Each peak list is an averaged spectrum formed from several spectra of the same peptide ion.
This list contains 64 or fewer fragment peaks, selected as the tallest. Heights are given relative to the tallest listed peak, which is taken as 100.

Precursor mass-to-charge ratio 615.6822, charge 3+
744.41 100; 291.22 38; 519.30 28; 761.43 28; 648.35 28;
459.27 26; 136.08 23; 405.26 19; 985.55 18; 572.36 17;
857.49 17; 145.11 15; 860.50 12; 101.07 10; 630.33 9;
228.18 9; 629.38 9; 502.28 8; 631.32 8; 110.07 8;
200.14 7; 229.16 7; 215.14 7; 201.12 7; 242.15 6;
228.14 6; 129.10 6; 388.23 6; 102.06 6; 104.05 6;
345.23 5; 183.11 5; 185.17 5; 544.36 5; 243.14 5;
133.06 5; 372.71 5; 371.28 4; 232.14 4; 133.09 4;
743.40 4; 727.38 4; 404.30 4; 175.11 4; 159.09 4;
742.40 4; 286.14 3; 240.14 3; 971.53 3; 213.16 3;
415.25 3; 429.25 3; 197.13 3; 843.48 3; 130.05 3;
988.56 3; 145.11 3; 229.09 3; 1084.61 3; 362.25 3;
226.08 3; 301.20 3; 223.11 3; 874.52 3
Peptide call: [+144.1021]-SLNLGDIQVLENNK[+144.1021], probability 0.99
Modified residues: an iTRAQ 4-plex tag on the N-terminus and an iTRAQ 4-plex tag on K14 | Residues whose order the peaks leave open: none
Peaks accounted for:
Imm-Q	101.07
Imm-E	102.06
cleaved tag	145.11
internal VL-CO	185.17
internal LN-CO	200.14
internal VL	213.16
internal LE-CO	215.14
internal LN	228.14
internal NN	229.09
b1	232.14
internal IQ	242.15
internal LE	243.14
internal LGD	286.14
y1	291.22
b2	345.23
y5-NH3++	372.71
y2-NH3	388.23
y2	405.26
b3	459.27
y3-NH3	502.28
y3	519.30
a4	544.36
b4	572.36
b5	629.38
y4-H2O	630.33
y4-NH3	631.32
y4	648.35
b6-NH3	727.38
y12-NH3++	742.40
b6	744.41
y5	761.43
y6-NH3	843.48
b7	857.49
y6	860.50
y7-NH3	971.53
b8	985.55
y7	988.56
b9	1084.61

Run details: The analysed material came from Plasmodium falciparum. Method used for fragmentation: HCD.